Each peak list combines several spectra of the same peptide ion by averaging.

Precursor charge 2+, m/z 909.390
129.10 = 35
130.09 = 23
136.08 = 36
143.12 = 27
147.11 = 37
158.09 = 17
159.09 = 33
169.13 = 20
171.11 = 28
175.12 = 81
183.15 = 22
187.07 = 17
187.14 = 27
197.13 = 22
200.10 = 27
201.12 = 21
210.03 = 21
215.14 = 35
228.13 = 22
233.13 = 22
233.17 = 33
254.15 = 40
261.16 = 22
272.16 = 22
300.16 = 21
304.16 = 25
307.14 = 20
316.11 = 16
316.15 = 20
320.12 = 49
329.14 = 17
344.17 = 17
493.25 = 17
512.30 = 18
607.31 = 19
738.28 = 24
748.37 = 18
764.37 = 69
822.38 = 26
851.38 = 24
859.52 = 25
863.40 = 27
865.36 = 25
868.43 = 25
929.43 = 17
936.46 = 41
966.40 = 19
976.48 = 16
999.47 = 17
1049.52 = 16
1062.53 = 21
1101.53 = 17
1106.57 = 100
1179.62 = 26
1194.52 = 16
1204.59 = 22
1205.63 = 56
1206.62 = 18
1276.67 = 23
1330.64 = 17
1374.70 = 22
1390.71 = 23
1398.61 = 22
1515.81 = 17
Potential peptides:
1. GDFVGF[+0.9840]DIDLGNEMC[+57.0215]K (confidence 90%)
Mods: deamidation on F6 and carbamidomethylation on C15
Molecular formula: C78H116N18O28S2
Theoretical neutral mass: 1816.7648 Da
Share of listed intensity explained: 14%
From protein: Lysine/arginine/ornithine-binding periplasmic protein (argT, P09551)
Protein positions: 46-61
Organism: Escherichia coli
Order not fixed by the main ion series: G1-F3, V4-F6, D7-I8, G11-M14
Assignments:
320.12	b(3)
147.11	y(1)
129.10	y(1)-H2O
851.38	y(7)
738.28	y(6)
130.09	y(1)-NH3
307.14	y(2)
966.40	y(8)
1194.52	y(10)

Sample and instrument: The specimen is from Escherichia coli. Peptide fragmentation: HCD.